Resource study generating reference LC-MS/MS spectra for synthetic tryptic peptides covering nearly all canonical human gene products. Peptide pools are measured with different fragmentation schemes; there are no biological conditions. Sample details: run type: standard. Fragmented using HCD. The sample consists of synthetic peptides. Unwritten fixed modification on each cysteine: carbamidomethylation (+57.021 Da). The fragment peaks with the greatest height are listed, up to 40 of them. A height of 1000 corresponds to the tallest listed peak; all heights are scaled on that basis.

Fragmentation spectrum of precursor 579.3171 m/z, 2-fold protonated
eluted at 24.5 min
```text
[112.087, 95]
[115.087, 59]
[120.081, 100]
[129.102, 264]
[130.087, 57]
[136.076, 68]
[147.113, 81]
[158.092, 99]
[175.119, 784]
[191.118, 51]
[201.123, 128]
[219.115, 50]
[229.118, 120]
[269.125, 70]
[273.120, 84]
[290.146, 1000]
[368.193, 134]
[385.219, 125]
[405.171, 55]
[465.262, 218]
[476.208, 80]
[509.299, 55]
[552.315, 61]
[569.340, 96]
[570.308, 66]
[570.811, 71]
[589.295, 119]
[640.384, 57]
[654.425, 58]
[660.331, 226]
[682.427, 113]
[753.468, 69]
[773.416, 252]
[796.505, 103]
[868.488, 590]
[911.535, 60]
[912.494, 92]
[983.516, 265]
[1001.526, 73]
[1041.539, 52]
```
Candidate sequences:
#1 VERLALADDR	99%
Molecular formula: C48H84N16O17
Calculated monoisotopic mass: 1156.6200 Da
Error: -0.3 ppm
Share of listed intensity explained: 81%
Bonds covered: 8 of 9
Order not shown by the fragments: V1-E2
Explained peaks: immonium R-NH3 at 112.087; y1-NH3 at 158.092; y1 at 175.119; a2 at 201.123; b2 at 229.118; y2-NH3 at 273.120; y2 at 290.146; b3-NH3 at 368.193; b3 at 385.219; y3 at 405.171; y8 2+ at 465.262; y4 at 476.208; b5-NH3 at 552.315; b5 at 569.340; precursor-H2O 2+ at 570.308; precursor-H2O 2+ 13C at 570.811; y5 at 589.295; a6 at 654.425; y6 at 660.331; b6 at 682.427; b7 at 753.468; y7 at 773.416; b8 at 868.488; y8-NH3 at 912.494; b9 at 983.516; y9-NH3 at 1041.539